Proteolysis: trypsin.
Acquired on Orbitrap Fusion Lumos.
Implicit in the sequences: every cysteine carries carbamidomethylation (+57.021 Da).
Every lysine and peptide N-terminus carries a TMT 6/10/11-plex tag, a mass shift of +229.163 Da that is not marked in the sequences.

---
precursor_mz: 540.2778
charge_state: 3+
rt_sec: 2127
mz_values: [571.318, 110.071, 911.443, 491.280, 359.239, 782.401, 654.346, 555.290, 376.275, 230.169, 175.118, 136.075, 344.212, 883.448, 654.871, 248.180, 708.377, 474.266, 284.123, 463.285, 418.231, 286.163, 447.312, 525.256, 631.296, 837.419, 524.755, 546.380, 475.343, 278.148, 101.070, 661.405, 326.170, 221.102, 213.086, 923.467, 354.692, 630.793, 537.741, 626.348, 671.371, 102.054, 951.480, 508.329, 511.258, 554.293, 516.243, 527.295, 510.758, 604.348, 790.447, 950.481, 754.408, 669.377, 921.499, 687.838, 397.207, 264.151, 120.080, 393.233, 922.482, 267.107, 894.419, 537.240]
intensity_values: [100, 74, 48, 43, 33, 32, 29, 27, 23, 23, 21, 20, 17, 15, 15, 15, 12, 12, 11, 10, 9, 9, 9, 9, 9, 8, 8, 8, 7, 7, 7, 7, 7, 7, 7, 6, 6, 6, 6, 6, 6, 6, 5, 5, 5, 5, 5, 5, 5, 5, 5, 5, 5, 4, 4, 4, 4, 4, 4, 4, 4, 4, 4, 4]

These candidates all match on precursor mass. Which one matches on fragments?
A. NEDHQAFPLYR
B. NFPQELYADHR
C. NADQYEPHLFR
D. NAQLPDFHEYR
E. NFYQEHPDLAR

Final answer: E, NFYQEHPDLAR. The b and y ions that match come to 2 for A, 4 for B, 3 for C, 2 for D and 15 for E.

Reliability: secure
Peak annotations:
175.118  y1
359.239  y3
474.266  y4
571.318  y5
286.163  y5 2+
708.377  y6
354.692  y6 2+
837.419  y7
344.212  b1
491.280  b2
654.346  b3
782.401  b4
911.443  b5
524.755  b6 2+
630.793  b8 2+
554.293  y5-NH3
894.419  b5-NH3
516.243  b6-NH3 2+
463.285  a2
626.348  a3
754.408  a4
883.448  a5
213.086  internal-PD
267.107  internal-EH
326.170  internal-PDL
397.207  internal-PDLA
101.070  immonium Q
102.054  immonium E
110.071  immonium H
120.080  immonium F
136.075  immonium Y
230.169  whole tag
525.256  b6 2+ isotope
631.296  b8 2+ isotope